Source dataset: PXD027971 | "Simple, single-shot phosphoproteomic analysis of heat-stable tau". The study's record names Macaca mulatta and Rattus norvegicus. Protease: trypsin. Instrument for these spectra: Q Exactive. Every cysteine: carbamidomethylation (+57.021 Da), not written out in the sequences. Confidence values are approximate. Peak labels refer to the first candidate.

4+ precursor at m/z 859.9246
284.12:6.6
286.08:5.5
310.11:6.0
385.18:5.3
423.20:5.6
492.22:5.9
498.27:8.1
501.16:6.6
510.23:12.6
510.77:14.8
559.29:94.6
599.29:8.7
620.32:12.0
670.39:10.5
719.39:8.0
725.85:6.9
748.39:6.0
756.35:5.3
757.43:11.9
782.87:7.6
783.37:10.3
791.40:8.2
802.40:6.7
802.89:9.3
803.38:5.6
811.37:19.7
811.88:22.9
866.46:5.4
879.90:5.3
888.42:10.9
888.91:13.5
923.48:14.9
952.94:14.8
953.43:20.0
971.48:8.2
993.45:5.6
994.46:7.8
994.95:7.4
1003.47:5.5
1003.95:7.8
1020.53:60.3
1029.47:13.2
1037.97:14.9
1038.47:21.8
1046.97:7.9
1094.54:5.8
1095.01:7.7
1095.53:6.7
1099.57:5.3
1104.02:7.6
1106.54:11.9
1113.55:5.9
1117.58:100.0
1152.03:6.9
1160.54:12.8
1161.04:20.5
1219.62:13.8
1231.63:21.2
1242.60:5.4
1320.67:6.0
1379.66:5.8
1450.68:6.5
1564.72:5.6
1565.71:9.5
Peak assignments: 284.12 (internal-PGE), 310.11 (internal-GDH), 498.27 (internal-PPGFV), 510.77 (y10++), 559.29 (y11++), 620.32 (y6+), 670.39 (b6+), 719.39 (y7+), 725.85 (b14++), 757.43 (b7+), 782.87 (b15++), 783.37 (b15++ isotope), 811.37 (b16++), 811.88 (b16++ isotope), 866.46 (y8+), 879.90 (b18-NH3++), 888.42 (b18++), 888.91 (b18++ isotope), 923.48 (y9+), 952.94 (b19++), 953.43 (b19++ isotope), 994.46 (b20-H2O++), 994.95 (b20-NH3++), 1020.53 (y10+), 1037.97 (b21-H2O++), 1038.47 (b21-NH3++), 1046.97 (b21++), 1095.01 (b22-NH3++), 1095.53 (b11-H2O+), 1099.57 (y11-H2O+), 1113.55 (b11+), 1117.58 (y11+), 1152.03 (b23-NH3++), 1160.54 (b23++), 1161.04 (b23++ isotope), 1231.63 (y12+), 1379.66 (b13+), 1450.68 (b14+), 1564.72 (b15+), 1565.71 (b15+ isotope)
ID: KPSPFLSPSGDHEANGPGETSLNPPGFVTATAEK [confident]
PTMs: none
Molecular formula: C151H230N40O52
Matched intensity: 78%
Bonds covered: 17 of 33
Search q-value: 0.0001
Neutral mass: 3435.669 Da
Stretches of unproven order: K1-L6, P8-D11, H12-E13, P17-G18, T20-S21, T29-K34